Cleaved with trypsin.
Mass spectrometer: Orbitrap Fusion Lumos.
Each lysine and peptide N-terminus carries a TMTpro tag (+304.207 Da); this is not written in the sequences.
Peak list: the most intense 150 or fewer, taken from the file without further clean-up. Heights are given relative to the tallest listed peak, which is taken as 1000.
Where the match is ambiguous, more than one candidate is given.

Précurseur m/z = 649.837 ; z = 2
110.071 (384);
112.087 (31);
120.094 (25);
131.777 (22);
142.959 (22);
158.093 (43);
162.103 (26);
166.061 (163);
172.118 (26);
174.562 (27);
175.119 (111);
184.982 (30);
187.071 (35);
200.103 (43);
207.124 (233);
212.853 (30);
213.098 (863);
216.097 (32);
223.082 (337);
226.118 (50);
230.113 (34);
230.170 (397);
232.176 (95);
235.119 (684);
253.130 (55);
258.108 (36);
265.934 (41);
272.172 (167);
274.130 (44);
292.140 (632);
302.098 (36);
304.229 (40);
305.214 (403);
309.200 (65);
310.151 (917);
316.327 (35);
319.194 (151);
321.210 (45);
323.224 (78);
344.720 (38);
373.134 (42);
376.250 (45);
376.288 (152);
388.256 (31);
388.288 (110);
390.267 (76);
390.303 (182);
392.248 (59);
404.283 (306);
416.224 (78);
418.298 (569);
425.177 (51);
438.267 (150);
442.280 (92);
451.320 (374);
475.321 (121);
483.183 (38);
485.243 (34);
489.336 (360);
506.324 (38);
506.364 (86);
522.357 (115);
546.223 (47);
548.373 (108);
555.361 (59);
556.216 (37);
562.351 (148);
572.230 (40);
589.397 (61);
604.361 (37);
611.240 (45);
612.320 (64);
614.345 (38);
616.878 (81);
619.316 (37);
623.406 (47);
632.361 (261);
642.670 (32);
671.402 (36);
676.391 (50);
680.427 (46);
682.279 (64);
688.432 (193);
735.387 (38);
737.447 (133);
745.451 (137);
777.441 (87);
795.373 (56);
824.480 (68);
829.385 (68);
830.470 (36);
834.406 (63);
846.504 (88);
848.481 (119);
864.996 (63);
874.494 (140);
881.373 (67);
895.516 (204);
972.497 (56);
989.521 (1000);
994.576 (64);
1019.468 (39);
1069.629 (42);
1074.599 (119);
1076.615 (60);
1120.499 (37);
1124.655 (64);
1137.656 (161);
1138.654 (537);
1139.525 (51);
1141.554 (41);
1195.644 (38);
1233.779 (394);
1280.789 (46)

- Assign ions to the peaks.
  213.10 y2 +HG, 310.15 y3 +P, 425.18 y4 +D, 611.24 y6 +GE, 682.28 y7 +A, 881.37 y9 +AQ, 418.30 b1 +I, 489.34 b2 +A, 688.43 b4 +QA, 745.45 b5 +G, 874.49 b6 +E, 989.52 b7 +D, 612.32 b9 2+ +PH, 292.14 y3-H2O, 671.40 b4-NH3, 972.50 b7-NH3, 390.30 a1, 589.40 a3, 846.50 a6, 258.11 internal-AGE, 302.10 internal-GED, 373.13 internal-AGED, 110.07 Imm-H, 305.21 cleaved tag

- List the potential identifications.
  IAQAGEDPHG
Match confidence: secure, 99%

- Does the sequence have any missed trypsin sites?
  None present.